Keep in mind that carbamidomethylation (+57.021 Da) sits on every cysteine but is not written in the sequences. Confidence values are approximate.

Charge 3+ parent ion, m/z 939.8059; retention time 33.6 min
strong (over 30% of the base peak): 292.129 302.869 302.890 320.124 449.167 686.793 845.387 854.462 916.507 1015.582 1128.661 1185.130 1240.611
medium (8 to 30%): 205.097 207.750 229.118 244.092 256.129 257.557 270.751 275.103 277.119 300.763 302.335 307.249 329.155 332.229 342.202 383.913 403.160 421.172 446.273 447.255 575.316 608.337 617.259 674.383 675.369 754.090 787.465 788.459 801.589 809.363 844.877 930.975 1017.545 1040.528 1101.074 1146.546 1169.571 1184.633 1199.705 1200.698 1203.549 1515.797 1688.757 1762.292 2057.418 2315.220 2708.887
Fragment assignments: 1015.58: y9 | 916.51: y8 | 1185.13: y22++ isotope | 320.12: b3 | 449.17: b4 | 292.13: a3 | 1128.66: y10 | 575.32: y5 | 674.38: y6 | 1688.76: b16 | 421.17: a4 | 844.88: b16++ | 617.26: b6 | 1184.63: y22++ | 787.47: y7 | 809.36: b15++ | 1199.71: y11 | 342.20: IVE internal | 1203.55: b11 | 446.27: y4 | 256.13: PAS internal | 332.23: y3
Call: N[+0.9840]GFEPASLKEEVGEEAIVELVENGKK picked at isotope +1
Assignment confidence: 90%
Alternative assignments: -
Modified residues: deamidation on N1
Elemental formula: C123H198N30O45
Calculated monoisotopic mass: 2815.4127 Da
Intensity explained: 46%
From protein: Myosin-9 (Myh9, Q8VDD5)
Protein's organism: Mus musculus
Neutral mass: 2816.396 Da (M+1 peak)
Residues whose order the peaks leave open: N1-F3, P5-A6, S7-E11, V12-E15, G24-K26

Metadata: The sample was sourced from Mus musculus. Experimental condition: treatment: IgG control pull-down. Proteolysis: trypsin. Run on Q Exactive, fragmented with HCD.